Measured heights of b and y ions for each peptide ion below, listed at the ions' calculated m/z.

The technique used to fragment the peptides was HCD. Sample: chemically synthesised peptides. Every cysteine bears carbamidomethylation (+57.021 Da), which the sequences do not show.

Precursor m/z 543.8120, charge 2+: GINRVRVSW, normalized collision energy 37
348.717  100% "b6²⁺", 205.097  81% "y1", 292.129  79% "y2", 646.367  60% "y5",
441.767  59% "b8²⁺", 171.113  41% "b2", 441.257  37% "b4", 547.299  37% "y4",
398.251  15% "b7²⁺", 540.325  15% "b5", 458.759  12% "y7²⁺", 285.156  8% "b3",
401.738  6% "y6²⁺", 391.198  3% "y3", 515.301  3% "y8²⁺"

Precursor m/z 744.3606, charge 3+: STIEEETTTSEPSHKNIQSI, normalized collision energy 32
1023.558  100% "y9", 965.455  64% "y17²⁺", 900.934  60% "y16²⁺", 189.087  60% "b2",
771.892  38% "y14²⁺", 1021.997  36% "y18²⁺", 836.413  33% "y15²⁺", 347.193  13% "y3",
721.368  12% "y13²⁺", 670.844  12% "y12²⁺", 1340.680  10% "y12", 512.283  9% "y9²⁺",
302.171  8% "b3", 620.320  8% "y11²⁺", 110.071  8% "Imm-H"

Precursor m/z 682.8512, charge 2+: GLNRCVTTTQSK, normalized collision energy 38
234.145  100% "y2", 147.113  60% "y1", 1003.499  52% "b9", 801.404  44% "b7",
902.451  37% "b8", 700.356  33% "b6", 1131.557  30% "b10", 463.251  24% "y4",
441.257  20% "b4", 665.346  19% "y6", 601.287  16% "b5", 362.203  16% "y3",
401.205  14% "b7²⁺", 924.445  12% "y8", 564.299  11% "y5", 451.729  10% "b8²⁺"

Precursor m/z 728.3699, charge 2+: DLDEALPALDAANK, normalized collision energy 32
799.431  100% "y8", 544.225  20% "b5", 912.515  18% "y9", 229.118  13% "b2",
344.145  13% "b3", 983.552  12% "y10", 473.188  9% "b4", 403.230  8% "y4",
518.257  7% "y5", 1227.622  6% "y12", 631.341  5% "y6", 261.156  4% "y2",
657.309  4% "b6", 702.378  3% "y7", 1112.595  3% "y11", 332.193  3% "y3",
400.219  3% "y8²⁺", 147.113  3% "y1", 754.362  1% "b7"

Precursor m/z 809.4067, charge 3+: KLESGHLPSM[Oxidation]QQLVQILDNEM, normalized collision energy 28
846.941  100% "b15²⁺", 782.911  81% "b14²⁺", 903.483  78% "b16²⁺", 733.377  66% "b13²⁺",
676.835  45% "b12²⁺", 150.058  34% "y1", 765.425  30% "b7", 960.025  26% "b17²⁺",
1017.538  19% "b18²⁺", 242.186  16% "b2", 1074.550  14% "y9", 1074.560  14% "b19²⁺",
652.341  8% "b6", 279.101  8% "y2", 393.144  8% "y3", 862.398  7% "y7",
1139.081  7% "b20²⁺", 621.255  7% "y5", 612.806  5% "b11²⁺", 371.229  4% "b3",
508.171  4% "y4"

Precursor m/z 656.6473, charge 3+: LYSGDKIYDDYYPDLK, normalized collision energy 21
846.394  100% "y14²⁺", 277.155  25% "b2", 927.925  16% "y15²⁺", 472.277  7% "y4",
260.197  7% "y2", 635.340  7% "y5", 802.878  7% "y13²⁺", 798.403  4% "y6",
913.430  3% "y7", 1028.457  2% "y8", 147.113  2% "y1", 364.187  2% "b3",
528.256  2% "b9²⁺", 1191.520  2% "y9", 667.301  2% "b11²⁺", 777.414  2% "b7",
664.330  2% "b6", 585.769  2% "b10²⁺", 748.833  1% "b12²⁺", 596.264  1% "y9²⁺",
1333.595  1% "b11", 1170.531  1% "b10", 375.224  1% "y3", 652.806  1% "y10²⁺",
940.477  1% "b8"

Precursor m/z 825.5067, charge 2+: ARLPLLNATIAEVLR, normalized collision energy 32
175.119  100% "y1", 1309.784  91% "y12", 1263.742  83% "b12", 1422.868  54% "y13",
228.146  51% "b2", 986.563  48% "y9", 387.271  38% "y3", 655.396  35% "y12²⁺",
341.230  35% "b3", 1475.894  34% "b14", 1063.662  27% "b10", 872.520  27% "y8",
1362.810  24% "b13", 1099.647  22% "y10", 567.853  21% "b11²⁺", 801.483  20% "y7",
1212.731  18% "y11", 849.531  18% "b8", 587.351  14% "y5"

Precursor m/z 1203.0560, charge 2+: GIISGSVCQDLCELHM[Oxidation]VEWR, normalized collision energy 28
873.404  100% "y6", 1061.461  85% "y17²⁺", 361.198  84% "y2", 490.241  74% "y3",
589.309  66% "y4", 736.345  62% "y5", 986.488  58% "y7", 1118.003  56% "y18²⁺",
175.119  51% "y1", 1388.645  44% "y10", 1275.561  27% "y9", 1017.467  27% "b10",
896.384  26% "y13²⁺", 1130.551  22% "b11", 1503.672  18% "y11", 171.113  14% "b2"

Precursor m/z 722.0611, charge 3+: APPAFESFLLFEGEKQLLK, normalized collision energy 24
998.543  100% "y17²⁺", 169.097  35% "b2", 914.498  6% "y15²⁺", 950.017  6% "y16²⁺",
266.150  3% "b3", 840.964  3% "y14²⁺", 337.187  3% "b4", 1091.609  3% "y9",
944.541  3% "y8", 147.113  3% "y1", 815.499  2% "y7", 776.443  2% "y13²⁺",
1047.069  1% "y18²⁺", 1204.694  1% "y10", 260.197  1% "y2", 484.255  1% "b5",
546.308  1% "y9²⁺", 960.483  1% "b9", 629.434  1% "y5", 373.281  1% "y3",
501.340  1% "y4", 602.850  1% "y10²⁺", 613.298  1% "b6", 1073.567  1% "b10",
832.422  1% "b15²⁺"

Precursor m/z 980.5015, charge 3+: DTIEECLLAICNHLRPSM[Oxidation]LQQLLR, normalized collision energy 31
983.527  100% "y16²⁺", 1040.069  53% "y17²⁺", 891.467  46% "y14²⁺", 217.082  43% "b2",
948.009  42% "y15²⁺", 459.209  36% "b4", 1096.611  33% "y18²⁺", 330.166  27% "b3",
1241.148  23% "y20²⁺", 588.251  23% "b5", 1305.669  21% "y21²⁺", 861.366  20% "b7",
748.282  18% "b6", 175.119  16% "y1", 811.451  12% "y13²⁺", 1101.609  9% "y9",
685.900  7% "y11²⁺", 629.358  7% "y10²⁺", 974.450  6% "b8"